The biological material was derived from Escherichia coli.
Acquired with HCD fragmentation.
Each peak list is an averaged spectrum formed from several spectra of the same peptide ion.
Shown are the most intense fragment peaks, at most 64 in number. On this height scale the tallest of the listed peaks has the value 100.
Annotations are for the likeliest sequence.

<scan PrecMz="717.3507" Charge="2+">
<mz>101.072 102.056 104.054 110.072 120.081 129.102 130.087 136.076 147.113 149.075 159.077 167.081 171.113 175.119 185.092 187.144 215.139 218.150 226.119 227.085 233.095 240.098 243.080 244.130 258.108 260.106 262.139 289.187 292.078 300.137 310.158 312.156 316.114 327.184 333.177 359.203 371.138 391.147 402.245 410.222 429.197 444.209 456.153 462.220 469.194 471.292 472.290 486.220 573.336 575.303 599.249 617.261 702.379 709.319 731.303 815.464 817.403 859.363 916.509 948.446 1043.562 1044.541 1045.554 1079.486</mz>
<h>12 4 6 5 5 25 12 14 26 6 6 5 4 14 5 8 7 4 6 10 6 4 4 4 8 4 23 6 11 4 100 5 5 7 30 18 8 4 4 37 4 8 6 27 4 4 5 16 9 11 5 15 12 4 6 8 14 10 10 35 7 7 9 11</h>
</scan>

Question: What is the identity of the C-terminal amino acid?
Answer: Arginine, R.

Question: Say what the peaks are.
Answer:
| m/z | ion |
|---|---|
| 175.12 | y1 +R |
| 359.20 | y3 +PS |
| 472.29 | y4 +L |
| 573.34 | y5 +T |
| 702.38 | y6 +E |
| 815.46 | y7 +L |
| 916.51 | y8 +T |
| 1045.55 | y9 +E |
| 243.08 | b2-H2O |
| 371.14 | b3-H2O |
| 102.06 | a1 |
| 233.10 | a2 |
| 101.07 | Q immonium |
| 104.05 | M immonium |

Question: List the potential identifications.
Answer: EMQETLETLPSR (confidence 99%)